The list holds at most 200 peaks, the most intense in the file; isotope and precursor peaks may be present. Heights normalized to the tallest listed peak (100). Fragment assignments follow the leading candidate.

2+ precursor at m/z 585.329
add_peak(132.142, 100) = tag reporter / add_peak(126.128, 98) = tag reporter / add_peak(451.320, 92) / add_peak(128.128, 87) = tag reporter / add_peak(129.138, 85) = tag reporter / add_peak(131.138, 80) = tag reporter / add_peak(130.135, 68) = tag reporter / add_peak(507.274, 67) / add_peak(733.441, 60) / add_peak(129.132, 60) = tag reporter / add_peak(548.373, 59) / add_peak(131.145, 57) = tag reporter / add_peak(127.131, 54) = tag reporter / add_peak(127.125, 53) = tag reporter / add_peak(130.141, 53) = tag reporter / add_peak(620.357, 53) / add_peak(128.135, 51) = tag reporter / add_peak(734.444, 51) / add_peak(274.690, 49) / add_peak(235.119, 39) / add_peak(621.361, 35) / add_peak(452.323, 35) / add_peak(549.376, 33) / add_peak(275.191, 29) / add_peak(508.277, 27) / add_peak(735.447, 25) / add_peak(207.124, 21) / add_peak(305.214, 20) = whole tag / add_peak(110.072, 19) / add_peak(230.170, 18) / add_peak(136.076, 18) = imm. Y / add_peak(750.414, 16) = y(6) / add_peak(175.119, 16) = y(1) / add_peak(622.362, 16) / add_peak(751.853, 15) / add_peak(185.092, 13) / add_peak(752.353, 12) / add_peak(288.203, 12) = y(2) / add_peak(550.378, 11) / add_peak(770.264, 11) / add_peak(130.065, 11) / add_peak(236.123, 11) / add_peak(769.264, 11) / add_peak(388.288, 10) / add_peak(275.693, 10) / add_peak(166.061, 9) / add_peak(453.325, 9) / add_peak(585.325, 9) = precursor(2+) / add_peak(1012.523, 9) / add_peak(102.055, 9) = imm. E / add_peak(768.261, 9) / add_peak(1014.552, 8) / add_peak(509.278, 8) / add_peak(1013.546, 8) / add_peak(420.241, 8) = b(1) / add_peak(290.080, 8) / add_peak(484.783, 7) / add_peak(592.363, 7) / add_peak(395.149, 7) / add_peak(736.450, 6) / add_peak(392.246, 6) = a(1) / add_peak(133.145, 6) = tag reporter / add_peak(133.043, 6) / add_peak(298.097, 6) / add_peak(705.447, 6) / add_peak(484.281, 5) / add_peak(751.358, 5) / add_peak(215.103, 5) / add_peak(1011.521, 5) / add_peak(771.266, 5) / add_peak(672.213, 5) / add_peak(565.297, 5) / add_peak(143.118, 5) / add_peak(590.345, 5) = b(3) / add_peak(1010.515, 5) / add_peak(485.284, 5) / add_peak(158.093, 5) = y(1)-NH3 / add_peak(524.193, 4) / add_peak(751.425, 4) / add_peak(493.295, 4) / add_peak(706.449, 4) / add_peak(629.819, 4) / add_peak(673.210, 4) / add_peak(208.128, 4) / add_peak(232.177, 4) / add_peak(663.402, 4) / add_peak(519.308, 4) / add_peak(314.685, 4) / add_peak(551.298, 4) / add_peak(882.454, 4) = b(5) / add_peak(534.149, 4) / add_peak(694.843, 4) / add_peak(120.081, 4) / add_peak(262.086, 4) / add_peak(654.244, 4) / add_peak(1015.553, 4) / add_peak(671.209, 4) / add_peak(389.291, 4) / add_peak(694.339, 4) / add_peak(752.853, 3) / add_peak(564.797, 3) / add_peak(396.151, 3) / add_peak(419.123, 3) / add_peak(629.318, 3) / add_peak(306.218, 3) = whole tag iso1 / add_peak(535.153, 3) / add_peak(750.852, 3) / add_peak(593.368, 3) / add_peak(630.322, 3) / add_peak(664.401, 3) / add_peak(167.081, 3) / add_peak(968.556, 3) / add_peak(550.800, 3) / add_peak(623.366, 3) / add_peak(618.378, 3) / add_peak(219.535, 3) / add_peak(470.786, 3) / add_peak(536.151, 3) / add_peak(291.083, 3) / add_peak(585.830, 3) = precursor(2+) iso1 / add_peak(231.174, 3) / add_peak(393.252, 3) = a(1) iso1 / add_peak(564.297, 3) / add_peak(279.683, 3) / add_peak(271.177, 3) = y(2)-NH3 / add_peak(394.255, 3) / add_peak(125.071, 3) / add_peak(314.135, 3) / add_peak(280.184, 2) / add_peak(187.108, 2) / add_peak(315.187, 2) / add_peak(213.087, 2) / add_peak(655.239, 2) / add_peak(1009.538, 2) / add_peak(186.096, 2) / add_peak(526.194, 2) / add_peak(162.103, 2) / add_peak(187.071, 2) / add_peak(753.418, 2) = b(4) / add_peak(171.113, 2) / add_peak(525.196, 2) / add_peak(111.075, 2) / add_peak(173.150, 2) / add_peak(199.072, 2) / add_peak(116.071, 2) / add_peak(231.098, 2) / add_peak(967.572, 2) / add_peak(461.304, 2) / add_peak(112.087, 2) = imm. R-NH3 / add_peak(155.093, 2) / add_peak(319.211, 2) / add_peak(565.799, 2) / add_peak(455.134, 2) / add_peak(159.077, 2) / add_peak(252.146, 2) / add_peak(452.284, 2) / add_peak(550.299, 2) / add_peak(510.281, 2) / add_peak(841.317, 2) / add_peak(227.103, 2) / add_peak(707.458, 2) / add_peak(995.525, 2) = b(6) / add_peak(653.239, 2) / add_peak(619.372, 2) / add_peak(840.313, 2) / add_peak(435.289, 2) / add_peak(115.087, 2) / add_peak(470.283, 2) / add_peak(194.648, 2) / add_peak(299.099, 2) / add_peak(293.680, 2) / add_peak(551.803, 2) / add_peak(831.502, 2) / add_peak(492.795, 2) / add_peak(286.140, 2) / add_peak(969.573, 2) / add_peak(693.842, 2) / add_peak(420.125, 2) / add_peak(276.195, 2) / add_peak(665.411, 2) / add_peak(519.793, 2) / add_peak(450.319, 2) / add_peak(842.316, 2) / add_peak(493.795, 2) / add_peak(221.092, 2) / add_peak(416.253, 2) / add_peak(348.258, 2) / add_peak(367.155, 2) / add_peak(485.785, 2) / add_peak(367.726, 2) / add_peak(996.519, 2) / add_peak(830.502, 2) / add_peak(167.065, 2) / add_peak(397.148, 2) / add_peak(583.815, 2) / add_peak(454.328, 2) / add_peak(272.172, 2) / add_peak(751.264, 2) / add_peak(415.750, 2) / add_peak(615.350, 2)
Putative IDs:
1. [TMTpro]-DLGYELR: good, 90%
Monoisotopic mass: 1168.6413 Da | Bonds covered: 5 of 6 | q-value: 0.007 | Stretches of unproven order: L2-G3

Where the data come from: The sample was obtained from Arabidopsis thaliana. The sample: material: seedlings; medium: MS solid medium. Peptides were produced with trypsin as the protease. Run on Q Exactive HF, fragmented with HCD.